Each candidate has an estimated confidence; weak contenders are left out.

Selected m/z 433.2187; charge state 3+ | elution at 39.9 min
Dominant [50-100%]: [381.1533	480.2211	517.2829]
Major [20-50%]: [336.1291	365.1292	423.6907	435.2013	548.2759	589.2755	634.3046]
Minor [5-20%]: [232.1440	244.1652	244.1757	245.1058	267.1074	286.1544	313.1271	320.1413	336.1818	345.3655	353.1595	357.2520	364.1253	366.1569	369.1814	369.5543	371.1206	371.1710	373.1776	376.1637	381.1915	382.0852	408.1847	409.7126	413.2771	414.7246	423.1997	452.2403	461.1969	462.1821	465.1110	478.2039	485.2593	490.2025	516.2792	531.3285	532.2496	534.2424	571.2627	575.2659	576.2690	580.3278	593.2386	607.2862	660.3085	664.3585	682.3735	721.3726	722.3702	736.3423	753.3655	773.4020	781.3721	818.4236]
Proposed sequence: [Carbamidomethyl]-GEHVPGFC[Carbamidomethyl]LPK, 55%; else GEH[Carbamidomethyl]VPGFC[Carbamidomethyl]LPK, 15%
The doubt is over which residue is modified.
Observed mass: 1296.634 Da
Peak annotations (first sequence): y2 244.1652, a3 353.1595, y3 357.2520, GFC[Carbamidomethyl] internal 365.1292, b3 381.1533, y7++ 409.7126, PGFC[Carbamidomethyl] internal 462.1821, b4 480.2211, y4 517.2829, PGFC[Carbamidomethyl]L internal 575.2659, b10++ 576.2690, b6 634.3046, y5 664.3585, y6 721.3726, a7 753.3655, b7 781.3721, y7 818.4236

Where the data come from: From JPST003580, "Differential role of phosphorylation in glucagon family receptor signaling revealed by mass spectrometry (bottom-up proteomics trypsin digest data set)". Species: Homo sapiens. Sample details: strain: FreeStyle 293-F; material: cells; treatment: vehicle (DMSO); time: 10 min. Proteins were digested with trypsin.